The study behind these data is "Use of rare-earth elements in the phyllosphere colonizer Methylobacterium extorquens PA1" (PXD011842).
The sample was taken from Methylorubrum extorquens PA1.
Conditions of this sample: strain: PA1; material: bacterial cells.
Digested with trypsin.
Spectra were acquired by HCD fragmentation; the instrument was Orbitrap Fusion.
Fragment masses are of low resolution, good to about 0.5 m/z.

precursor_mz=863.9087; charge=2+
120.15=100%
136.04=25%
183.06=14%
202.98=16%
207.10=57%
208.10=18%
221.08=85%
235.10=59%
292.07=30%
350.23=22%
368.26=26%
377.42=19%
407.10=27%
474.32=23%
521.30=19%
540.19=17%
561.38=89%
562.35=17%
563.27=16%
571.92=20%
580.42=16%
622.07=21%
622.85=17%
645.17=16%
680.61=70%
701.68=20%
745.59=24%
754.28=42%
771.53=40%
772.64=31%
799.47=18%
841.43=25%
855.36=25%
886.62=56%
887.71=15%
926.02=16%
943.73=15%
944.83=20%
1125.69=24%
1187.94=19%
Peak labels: immonium F = 120.15, b5 = 561.38, y2 = 221.08, b13^2 = 680.61, b2 = 235.10, a2 = 207.10, b8 = 886.62, b14^2 or b7-17 = 754.28, b7 = 771.53, b3 = 292.07, y3 = 368.26, immonium Y = 136.04, y8 = 841.43, y3-18 = 350.23, a4 = 377.42, y5 = 540.19, b5 13C = 562.35, b8 13C = 887.71, b9 = 943.73
Top hit: AYGLRPIDGPFGDFSD
Estimated probability: 99%
Explained intensity: 66% | Source protein: CoA ester lyase (mclA, P71503) | Protein's organism: Methylorubrum extorquens | Cleavage: one end was not made by the enzyme